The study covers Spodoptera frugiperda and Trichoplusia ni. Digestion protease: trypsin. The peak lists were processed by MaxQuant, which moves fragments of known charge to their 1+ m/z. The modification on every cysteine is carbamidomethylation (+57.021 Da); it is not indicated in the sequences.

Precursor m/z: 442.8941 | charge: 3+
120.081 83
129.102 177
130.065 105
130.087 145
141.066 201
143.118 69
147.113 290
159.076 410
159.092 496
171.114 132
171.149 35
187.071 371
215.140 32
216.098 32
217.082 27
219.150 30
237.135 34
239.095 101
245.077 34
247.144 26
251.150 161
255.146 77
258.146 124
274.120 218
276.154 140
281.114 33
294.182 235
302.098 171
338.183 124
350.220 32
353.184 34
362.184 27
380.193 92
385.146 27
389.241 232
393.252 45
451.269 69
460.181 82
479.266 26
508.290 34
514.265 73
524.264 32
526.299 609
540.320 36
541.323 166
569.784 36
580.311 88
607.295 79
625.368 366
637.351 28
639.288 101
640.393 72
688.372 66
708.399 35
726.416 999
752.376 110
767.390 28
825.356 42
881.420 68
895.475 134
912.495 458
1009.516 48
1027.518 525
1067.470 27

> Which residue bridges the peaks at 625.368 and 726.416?
A residue mass of 101.048, that of threonine (T), matches the observed gap of 101.048.

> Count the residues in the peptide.
11 residues long.

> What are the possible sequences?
{"IGEDWTVHLEK": 0.99}

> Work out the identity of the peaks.
129.102 y1-H2O | 130.087 y1-NH3 | 143.118 a2 | 147.113 y1 | 159.076 int. GE-CO | 159.092 imm W | 171.114 b2 | 187.071 int. GE | 217.082 int. ED-CO | 237.135 int. VH | 245.077 int. ED | 251.150 int. HL | 258.146 y2-H2O | 276.154 y2 | 302.098 int. GED | 338.183 int. TVH | 350.220 int. VHL | 362.184 int. HLE-H2O | 380.193 int. HLE | 389.241 y3 | 451.269 int. TVHL | 479.266 int. VHLE | 508.290 y4-H2O | 514.265 y8^2+ | 524.264 int. WTVH | 526.299 y4 | 569.784 y9-H2O^2+ | 607.295 y10^2+ | 625.368 y5 | 708.399 y6-H2O | 726.416 y6 | 895.475 y7-NH3 | 912.495 y7 | 1009.516 y8-H2O | 1027.518 y8

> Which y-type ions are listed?
y1, y2, y3, y4, y5, y6, y7, y8 and y10.

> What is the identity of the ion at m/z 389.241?
m/z 389.241 is identified as y3, representing the last 3 residues (LEK), charge 1+.

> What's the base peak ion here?
m/z 726.416 is identified as y6, representing the last 6 residues (TVHLEK), charge 1+.